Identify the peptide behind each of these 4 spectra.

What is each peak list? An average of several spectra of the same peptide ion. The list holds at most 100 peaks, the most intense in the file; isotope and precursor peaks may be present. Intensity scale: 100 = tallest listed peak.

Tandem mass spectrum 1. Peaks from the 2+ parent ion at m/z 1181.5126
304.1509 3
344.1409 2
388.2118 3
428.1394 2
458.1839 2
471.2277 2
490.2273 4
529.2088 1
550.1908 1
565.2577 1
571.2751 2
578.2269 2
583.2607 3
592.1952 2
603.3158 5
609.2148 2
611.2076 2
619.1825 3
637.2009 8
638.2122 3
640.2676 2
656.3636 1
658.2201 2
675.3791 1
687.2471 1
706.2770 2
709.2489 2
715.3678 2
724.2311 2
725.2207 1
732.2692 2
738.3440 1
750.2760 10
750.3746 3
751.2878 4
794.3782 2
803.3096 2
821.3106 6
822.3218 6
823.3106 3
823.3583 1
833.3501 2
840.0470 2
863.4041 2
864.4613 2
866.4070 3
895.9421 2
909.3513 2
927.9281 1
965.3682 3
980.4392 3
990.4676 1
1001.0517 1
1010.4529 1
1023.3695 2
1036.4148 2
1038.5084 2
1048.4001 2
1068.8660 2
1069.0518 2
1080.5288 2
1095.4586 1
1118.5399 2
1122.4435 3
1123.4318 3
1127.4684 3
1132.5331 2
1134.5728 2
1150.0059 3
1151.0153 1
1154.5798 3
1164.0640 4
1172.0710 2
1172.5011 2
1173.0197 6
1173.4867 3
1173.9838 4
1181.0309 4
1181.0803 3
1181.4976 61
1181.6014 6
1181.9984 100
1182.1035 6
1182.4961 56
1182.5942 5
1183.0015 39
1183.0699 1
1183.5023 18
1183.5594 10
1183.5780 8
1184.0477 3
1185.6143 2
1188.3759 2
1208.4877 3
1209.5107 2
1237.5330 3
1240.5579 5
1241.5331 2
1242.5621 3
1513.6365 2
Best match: GDGDYELASDVLM[+15.9949]DDFLWER (99%)
Theoretical neutral mass: 2361.0107 Da
Ion assignments: 304.15 y2, 490.23 y3, 603.32 y4, 619.18 b6-18, 637.20 b6, 638.21 b6 13C, 732.27 b7-18, 750.28 b7, 750.37 y5, 751.29 b7 13C, 803.31 b8-18, 821.31 b8, 863.40 y14^2, 927.93 y15^2, 980.44 y7, 1023.37 b10, 1095.46 y18^2, 1122.44 b11, 1123.43 b11 13C, 1127.47 y8, 1172.50 prec-18^2, 1173.02 prec-17^2, 1181.50 prec^2, 1182.00 prec^2 13C, 1182.50 prec^2 13C2, 1183.00 prec^2 13C3, 1240.56 y9

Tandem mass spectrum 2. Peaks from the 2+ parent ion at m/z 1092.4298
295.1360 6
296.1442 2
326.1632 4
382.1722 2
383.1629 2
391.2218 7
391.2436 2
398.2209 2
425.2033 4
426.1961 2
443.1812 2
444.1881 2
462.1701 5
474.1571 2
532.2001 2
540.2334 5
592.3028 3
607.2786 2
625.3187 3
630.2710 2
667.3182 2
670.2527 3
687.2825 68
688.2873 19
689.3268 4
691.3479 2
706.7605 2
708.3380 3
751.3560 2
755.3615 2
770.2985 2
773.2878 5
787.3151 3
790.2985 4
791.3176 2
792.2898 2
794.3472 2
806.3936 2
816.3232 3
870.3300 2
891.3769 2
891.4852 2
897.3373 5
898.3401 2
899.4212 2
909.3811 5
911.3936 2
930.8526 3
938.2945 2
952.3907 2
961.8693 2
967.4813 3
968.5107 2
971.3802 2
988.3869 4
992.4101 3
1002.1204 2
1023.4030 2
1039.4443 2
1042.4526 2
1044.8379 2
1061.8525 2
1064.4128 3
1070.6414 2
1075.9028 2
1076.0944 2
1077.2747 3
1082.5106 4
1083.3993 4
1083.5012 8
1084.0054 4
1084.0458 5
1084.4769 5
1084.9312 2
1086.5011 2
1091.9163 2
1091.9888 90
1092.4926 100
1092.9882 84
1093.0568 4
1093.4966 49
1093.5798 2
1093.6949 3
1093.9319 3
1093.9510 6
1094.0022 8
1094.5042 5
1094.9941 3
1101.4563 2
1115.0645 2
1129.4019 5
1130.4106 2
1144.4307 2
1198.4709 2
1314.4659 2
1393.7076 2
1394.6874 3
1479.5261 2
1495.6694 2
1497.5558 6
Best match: FFSPLDSDN[+0.9840]GDDGEPQAQDE (99%)
Theoretical neutral mass: 2182.8451 Da
Ion assignments: 295.14 b2, 296.14 b2 13C, 326.16 internal PLD, 382.17 b3, 425.20 internal PQAQ, 426.20 internal EPQA, 443.18 internal QAQD, 462.17 y4, 540.23 internal PQAQD, 592.30 b5, 670.25 y6-17, 687.28 y6, 688.29 y6 13C, 689.33 b6-18, 794.35 b7, 816.32 y7, 891.38 b8-18, 909.38 b8, 971.38 y9-17, 988.39 y9, 1064.41 b10-17, 1083.40 prec-18^2, 1479.53 b14-18, 1497.56 b14

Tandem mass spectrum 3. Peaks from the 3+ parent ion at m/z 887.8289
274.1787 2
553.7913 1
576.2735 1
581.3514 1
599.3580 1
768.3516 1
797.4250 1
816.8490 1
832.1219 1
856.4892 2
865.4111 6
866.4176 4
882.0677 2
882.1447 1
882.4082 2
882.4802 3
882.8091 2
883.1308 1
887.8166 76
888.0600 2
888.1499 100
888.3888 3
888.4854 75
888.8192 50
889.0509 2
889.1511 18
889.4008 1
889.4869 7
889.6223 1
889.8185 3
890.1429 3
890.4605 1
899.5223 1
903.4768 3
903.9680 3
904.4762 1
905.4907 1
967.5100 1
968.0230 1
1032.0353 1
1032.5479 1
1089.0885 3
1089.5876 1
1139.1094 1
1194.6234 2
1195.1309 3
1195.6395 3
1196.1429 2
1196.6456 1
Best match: GLTLTLEKPGAFLVDLKPHNQDVR (90%)
Theoretical neutral mass: 2660.4650 Da
Ion assignments: 274.18 y2, 553.79 y9^2, 581.35 b6-18, 599.36 b6, 768.35 y6, 797.43 y21^3, 856.49 b8, 865.41 y7, 866.42 y7 13C, 882.14 prec-17^3, 882.48 prec-17^3 13C, 882.81 prec-17^3 13C2, 883.13 prec-17^3 13C3, 887.82 prec^3, 888.15 prec^3 13C, 888.49 prec^3 13C2, 888.82 prec^3 13C3, 903.48 y16^2, 903.97 y16^2 13C, 904.48 y16^2 13C2, 967.51 y17^2, 968.02 y17^2 13C, 1032.04 y18^2, 1032.55 y18^2 13C, 1139.11 y20^2, 1194.62 b22^2, 1195.13 b22^2 13C, 1195.64 b22^2 13C2, 1196.14 b22^2 13C3

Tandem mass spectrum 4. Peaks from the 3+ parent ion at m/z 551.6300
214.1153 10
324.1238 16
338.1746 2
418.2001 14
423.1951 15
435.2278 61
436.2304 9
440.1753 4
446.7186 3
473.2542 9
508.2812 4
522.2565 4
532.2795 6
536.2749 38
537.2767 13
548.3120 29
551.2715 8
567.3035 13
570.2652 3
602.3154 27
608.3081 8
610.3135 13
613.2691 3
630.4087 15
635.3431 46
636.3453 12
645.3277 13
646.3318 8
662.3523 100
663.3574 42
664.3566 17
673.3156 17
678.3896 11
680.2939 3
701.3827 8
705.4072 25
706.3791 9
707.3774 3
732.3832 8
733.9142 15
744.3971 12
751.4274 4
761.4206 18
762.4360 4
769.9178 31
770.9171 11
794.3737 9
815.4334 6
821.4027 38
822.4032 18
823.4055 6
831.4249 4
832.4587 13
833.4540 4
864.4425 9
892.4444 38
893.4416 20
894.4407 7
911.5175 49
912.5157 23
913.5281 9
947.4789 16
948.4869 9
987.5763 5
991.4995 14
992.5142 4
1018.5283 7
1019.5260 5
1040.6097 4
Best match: GHEVLVADAVNLPYR (99%)
Theoretical neutral mass: 1651.8682 Da
Ion assignments: 214.12 internal VN, 324.12 b3, 338.17 y2, 418.20 y3-17, 423.20 b4, 435.23 y3, 436.23 y3 13C, 446.72 b9^2, 508.28 a5, 536.27 b5, 537.28 b5 13C, 548.31 y4, 635.34 b6, 636.35 b6 13C, 645.33 y5-17, 646.33 y5-17 13C, 662.35 y5, 663.36 y5 13C, 664.36 y5 13C2, 678.39 a7, 706.38 b7, 707.38 b7 13C, 744.40 y6-17, 761.42 y6, 762.44 y6 13C, 815.43 y7-17, 821.40 b8, 822.40 b8 13C, 823.41 b8 13C2, 832.46 y7, 833.45 y7 13C, 864.44 a9, 892.44 b9, 893.44 b9 13C, 894.44 b9 13C2, 947.48 y8, 948.49 y8 13C, 991.50 b10, 992.51 b10 13C, 1018.53 y9, 1019.53 y9 13C

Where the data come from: The sample was obtained from Zea mays. Fragmentation = CID.